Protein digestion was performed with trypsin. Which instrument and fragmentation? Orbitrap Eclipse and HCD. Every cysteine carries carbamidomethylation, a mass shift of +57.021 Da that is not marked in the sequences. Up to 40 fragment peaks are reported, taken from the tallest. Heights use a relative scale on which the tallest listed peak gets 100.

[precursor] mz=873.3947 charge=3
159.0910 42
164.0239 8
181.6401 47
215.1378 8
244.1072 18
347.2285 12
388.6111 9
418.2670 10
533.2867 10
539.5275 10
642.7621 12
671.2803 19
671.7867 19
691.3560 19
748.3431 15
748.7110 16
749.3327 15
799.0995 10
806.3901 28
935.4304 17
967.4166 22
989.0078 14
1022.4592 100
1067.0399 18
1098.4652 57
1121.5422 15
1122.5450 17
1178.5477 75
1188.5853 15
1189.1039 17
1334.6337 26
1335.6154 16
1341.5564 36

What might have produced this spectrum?
1. DINNHATSNMWGVGVSEDTGDASIK: 0.99

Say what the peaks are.
  159.0910 imm W
  244.1072 int(WG)
  347.2285 y3
  418.2670 y4
  533.2867 y5
  642.7621 b11²⁺
  671.2803 b12²⁺
  671.7867 b12²⁺ isotope
  691.3560 y7
  748.3431 b7-H2O
  749.3327 b14²⁺
  806.3901 y8
  935.4304 y9
  967.4166 b9
  1022.4592 y10
  1098.4652 b10
  1121.5422 y11
  1122.5450 y11 isotope
  1178.5477 y12
  1334.6337 y14
  1341.5564 b12

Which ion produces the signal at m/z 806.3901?
m/z 806.3901 represents y8, namely the last 8 residues (DTGDASIK), charge 1+.